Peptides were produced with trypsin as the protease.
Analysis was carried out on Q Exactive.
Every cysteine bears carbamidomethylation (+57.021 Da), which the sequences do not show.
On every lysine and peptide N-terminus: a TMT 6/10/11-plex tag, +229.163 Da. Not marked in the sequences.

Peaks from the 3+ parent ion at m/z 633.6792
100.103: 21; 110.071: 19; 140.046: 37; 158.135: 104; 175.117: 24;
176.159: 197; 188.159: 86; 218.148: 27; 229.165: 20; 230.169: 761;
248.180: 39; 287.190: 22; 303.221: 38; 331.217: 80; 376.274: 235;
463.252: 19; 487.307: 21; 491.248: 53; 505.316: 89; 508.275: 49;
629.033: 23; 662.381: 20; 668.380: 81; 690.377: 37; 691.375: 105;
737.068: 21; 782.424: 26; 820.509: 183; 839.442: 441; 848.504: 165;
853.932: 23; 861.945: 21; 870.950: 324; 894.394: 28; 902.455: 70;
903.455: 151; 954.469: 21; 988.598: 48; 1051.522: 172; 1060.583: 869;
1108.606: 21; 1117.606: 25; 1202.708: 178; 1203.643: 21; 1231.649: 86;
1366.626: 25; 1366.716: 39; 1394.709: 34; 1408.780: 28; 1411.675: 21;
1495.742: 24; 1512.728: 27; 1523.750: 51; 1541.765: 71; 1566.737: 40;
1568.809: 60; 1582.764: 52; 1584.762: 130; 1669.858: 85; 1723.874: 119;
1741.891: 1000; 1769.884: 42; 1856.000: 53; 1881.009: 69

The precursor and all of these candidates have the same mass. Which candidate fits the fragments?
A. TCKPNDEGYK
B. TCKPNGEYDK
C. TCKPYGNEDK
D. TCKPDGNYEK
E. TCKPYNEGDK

D, i.e. TCKPDGNYEK.

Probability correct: 0.99
Ion assignments: 230.169 = tag ion | 303.221 = a1 | 331.217 = b1 | 376.274 = y1 | 463.252 = a2 | 487.307 = y2-H2O | 491.248 = b2 | 505.316 = y2 | 668.380 = y3 | 782.424 = y4 | 820.509 = a3 | 839.442 = y5 | 848.504 = b3 | 954.469 = y6 | 1051.522 = y7 | 1060.583 = b5 | 1117.606 = b6 | 1231.649 = b7 | 1366.716 = a8 | 1394.709 = b8 | 1408.780 = y8 | 1523.750 = b9 | 1568.809 = y9